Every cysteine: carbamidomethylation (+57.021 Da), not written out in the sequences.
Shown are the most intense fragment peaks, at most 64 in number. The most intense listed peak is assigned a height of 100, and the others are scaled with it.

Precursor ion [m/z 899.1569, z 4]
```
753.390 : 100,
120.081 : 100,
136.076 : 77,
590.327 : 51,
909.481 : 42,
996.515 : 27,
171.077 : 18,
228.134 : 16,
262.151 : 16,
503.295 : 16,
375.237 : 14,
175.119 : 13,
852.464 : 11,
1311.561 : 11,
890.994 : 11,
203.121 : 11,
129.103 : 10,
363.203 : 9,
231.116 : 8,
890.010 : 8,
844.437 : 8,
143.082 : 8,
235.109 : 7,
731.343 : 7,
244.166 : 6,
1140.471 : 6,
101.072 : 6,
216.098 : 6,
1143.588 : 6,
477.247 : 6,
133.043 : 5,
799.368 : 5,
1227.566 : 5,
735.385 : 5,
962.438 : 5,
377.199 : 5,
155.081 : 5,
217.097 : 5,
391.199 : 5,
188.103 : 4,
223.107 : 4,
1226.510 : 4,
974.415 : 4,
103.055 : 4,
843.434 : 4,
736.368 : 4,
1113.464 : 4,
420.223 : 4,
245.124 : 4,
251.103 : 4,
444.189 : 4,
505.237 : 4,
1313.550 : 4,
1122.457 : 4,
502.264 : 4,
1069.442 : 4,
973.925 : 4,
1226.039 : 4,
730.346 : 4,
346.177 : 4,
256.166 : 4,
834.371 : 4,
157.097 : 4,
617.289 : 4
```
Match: GGLYGGPSYCGAPTSQRNDYFSDFSGVYSQISR
Assignment confidence: 0.90
Precursor error: +0.9 ppm
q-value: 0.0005
Neutral mass: 3592.598 Da
Stretches of unproven order: G1-L3, P7-G11, P13-D23
Assignments: 175.119 -> y1; 262.151 -> y2; 375.237 -> y3; 503.295 -> y4; 590.327 -> y5; 753.390 -> y6; 377.199 -> y6^2; 852.464 -> y7; 909.481 -> y8; 996.515 -> y9; 1143.588 -> y10; 1227.566 -> y21^2; 228.134 -> b3; 391.199 -> b4; 505.237 -> b6; 1069.442 -> b11; 1140.471 -> b12; 245.124 -> y2-NH3; 735.385 -> y6-H2O; 736.368 -> y6-NH3; 834.371 -> b9-H2O; 363.203 -> a4; 477.247 -> a6; 129.103 -> int GV-CO; 155.081 -> int GP; 157.097 -> int GV; 188.103 -> int SQ-CO; 216.098 -> int SQ; 217.097 -> int FS-H2O; 223.107 -> int SY-CO; 235.109 -> int FS; 251.103 -> int SY; 101.072 -> imm Q; 120.081 -> imm F; 133.043 -> imm C(cam); 136.076 -> imm Y

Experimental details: The digest was prepared with trypsin. Instrument: Q Exactive; fragmentation: HCD.